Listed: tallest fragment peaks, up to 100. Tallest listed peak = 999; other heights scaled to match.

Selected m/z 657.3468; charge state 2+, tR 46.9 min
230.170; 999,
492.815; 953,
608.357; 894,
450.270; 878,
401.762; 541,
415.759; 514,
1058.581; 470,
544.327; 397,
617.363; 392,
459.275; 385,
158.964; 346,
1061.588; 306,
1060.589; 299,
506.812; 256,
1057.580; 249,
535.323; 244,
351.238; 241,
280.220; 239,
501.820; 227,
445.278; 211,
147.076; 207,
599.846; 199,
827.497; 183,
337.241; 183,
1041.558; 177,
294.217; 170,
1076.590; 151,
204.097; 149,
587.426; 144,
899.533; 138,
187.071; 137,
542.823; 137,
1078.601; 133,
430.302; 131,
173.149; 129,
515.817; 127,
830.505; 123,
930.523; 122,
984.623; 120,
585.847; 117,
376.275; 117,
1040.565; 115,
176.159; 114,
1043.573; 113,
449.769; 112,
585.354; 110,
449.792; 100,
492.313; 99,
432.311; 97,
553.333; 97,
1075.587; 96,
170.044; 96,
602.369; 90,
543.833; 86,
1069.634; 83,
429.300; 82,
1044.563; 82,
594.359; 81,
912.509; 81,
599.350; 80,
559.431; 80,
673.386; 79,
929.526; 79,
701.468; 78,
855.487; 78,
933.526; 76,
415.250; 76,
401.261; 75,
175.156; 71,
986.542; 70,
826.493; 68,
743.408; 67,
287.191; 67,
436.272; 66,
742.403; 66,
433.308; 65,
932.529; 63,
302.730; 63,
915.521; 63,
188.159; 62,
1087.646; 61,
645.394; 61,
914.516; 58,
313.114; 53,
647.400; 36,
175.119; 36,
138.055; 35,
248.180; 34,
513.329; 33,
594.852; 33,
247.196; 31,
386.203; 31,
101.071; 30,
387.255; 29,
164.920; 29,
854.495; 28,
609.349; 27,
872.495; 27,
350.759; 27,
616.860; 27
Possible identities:
1) (tmt)-K(tmt)NES(ph)LGQ [99%]
PTMs: a TMT 6/10/11-plex tag on the N-terminus, a TMT 6/10/11-plex tag on K1 and phosphorylation on S4 | Elemental formula: C47[13C]8H95N12[15N]2O20P | Calculated monoisotopic mass: 1312.6794 Da | Error: -0.3 ppm | Explained intensity: 28% | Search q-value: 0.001 | Protein match: Embigin (EMB, Q6PCB8) | Organism: Homo sapiens | Measured neutral mass: 1312.679 Da
Annotation: 101.071: imm. Q; 147.076: y1; 187.071: y2-NH3; 204.097: y2; 230.170: intact tag; 386.203: y4-H3PO4; 450.270: b4-H3PO4^2; 506.812: b5-H3PO4^2; 535.323: b6-H3PO4^2; 559.431: a1; 587.426: b1; 608.357: p-H3PO4^2; 701.468: b2; 830.505: b3; 899.533: b4-H3PO4; 1069.634: b6-H3PO4

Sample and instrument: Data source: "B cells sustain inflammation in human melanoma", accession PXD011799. Sample origin: Homo sapiens. Sample details: material: EBV-immortalized B cells (peripheral blood and tumor-associated); extract: TiO2 phosphopeptide enrichment; fraction: 9. The peptides result from digestion with trypsin. Acquired on Orbitrap Fusion Lumos with HCD.